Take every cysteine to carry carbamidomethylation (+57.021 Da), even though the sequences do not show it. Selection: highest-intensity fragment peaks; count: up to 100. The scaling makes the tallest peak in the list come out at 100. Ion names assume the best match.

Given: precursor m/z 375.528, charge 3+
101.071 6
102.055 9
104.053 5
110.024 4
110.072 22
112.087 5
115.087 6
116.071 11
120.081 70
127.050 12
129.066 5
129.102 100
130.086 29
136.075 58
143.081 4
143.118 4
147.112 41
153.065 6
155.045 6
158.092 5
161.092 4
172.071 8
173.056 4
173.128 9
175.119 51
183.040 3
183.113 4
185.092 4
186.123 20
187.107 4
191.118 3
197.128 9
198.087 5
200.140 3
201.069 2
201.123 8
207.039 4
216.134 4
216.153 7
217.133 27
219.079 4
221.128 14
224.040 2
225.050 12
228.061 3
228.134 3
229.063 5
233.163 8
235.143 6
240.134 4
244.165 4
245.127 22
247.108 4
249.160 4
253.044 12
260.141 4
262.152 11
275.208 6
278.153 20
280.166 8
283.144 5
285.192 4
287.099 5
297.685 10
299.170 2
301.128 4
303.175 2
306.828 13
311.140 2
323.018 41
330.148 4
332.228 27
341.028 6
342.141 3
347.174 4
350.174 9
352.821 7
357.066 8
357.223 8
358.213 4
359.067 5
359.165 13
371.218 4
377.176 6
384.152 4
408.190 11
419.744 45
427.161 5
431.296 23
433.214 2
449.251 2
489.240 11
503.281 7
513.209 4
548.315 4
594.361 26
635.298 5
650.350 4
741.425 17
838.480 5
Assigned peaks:
y1: 147.112
y2: 275.208
y3: 332.228
y4: 431.296
y4^2+: 216.153
y5: 594.361
y5^2+: 297.685
y6: 741.425
y6^2+: 371.218
y7: 838.480
y7^2+: 419.744
y7^3+: 280.166
b2: 172.071
b3: 287.099
b4: 384.152
y1-18: 129.102
y1-17: 130.086
b2-17: 155.045
b5-18: 513.209
internal-VGK: 285.192
internal-PFY: 408.190
imm(F): 120.081
imm(Y): 136.075
Proposed peptides:
  NGDPFYVGKK (99%)
Modified residues: none
Elemental formula: C52H77N13O15
Calculated mass: 1123.5662 Da
Matched intensity: 46%
Observed mass: 1123.562 Da
Stretches of unproven order: N1-G2

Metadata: The sample derives from Homo sapiens. Recorded for this sample: material: ejaculated spermatozoa. Digestion: trypsin. Fragmentation = HCD.